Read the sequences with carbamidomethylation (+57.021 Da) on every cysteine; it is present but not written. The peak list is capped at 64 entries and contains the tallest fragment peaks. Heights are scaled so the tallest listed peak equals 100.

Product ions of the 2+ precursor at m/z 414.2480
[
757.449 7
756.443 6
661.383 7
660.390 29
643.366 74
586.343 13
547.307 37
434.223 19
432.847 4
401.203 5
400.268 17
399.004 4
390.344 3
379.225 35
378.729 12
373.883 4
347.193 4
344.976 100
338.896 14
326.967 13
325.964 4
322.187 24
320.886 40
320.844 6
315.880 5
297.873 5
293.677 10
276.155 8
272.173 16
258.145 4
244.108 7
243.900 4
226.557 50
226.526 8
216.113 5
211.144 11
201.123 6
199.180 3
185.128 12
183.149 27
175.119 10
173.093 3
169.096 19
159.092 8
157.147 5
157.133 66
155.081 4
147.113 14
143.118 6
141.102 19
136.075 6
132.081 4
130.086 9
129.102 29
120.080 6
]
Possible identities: {"ALGWKPR": "secure, 99%"}
Modified residues: none; Chemical formula: C39H62N12O8; Calculated monoisotopic mass: 826.4814 Da; Error: +0.1 ppm; Bonds covered: 6 of 6; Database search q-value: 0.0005; Protein: NAD-binding protein (FOMPIDRAFT_156769, S8FB58); Position in protein: 317-323; Measured neutral mass: 826.481 Da
Ion assignments:
- 175.119: y1
- 272.173: y2
- 400.268: y3
- 586.343: y4
- 293.677: y4^2
- 643.366: y5
- 322.187: y5^2
- 756.443: y6
- 378.729: y6^2
- 185.128: b2
- 157.133: a2
- 159.092: imm. W

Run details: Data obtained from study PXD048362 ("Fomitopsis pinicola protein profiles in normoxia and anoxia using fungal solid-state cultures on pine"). Organism: Fomitopsis pinicola. Cleaved with trypsin. Run on Orbitrap Exploris 480.